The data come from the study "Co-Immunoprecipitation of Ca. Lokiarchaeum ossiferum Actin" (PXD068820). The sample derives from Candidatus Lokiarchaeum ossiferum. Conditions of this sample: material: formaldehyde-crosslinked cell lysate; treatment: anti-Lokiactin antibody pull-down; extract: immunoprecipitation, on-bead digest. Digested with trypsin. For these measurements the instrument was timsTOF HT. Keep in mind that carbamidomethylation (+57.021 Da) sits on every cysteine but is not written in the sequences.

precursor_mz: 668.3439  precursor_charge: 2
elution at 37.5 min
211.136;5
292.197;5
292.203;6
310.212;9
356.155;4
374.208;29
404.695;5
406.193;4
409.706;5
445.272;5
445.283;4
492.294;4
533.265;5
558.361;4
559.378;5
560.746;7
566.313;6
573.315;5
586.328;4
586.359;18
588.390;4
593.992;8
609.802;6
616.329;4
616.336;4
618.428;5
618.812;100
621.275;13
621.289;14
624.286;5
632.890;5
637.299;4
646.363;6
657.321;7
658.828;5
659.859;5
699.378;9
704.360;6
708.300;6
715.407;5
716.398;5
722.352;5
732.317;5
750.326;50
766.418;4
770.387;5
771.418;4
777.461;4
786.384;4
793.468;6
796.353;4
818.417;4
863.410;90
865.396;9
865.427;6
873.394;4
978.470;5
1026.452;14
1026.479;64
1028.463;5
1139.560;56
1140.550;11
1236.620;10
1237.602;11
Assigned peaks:
618.81,y(10)^2
863.41,y(7)
1026.48,y(8)
1139.56,y(9)
750.33,y(6)
374.21,PLY internal
586.36,b(5)
621.29,y(5)
1236.62,y(10)
310.21,b(3)
609.80,y(10)-H2O^2
292.20,b(3)-H2O
732.32,y(6)-H2O
715.41,b(6)
616.34,PLYLE internal
Proposed sequence: VPLYLETESER (0.99)
Error: +1.1 ppm
Explained intensity: 63%
Precursor neutral mass: 1334.673 Da
Order not fixed by the main ion series: T7-R11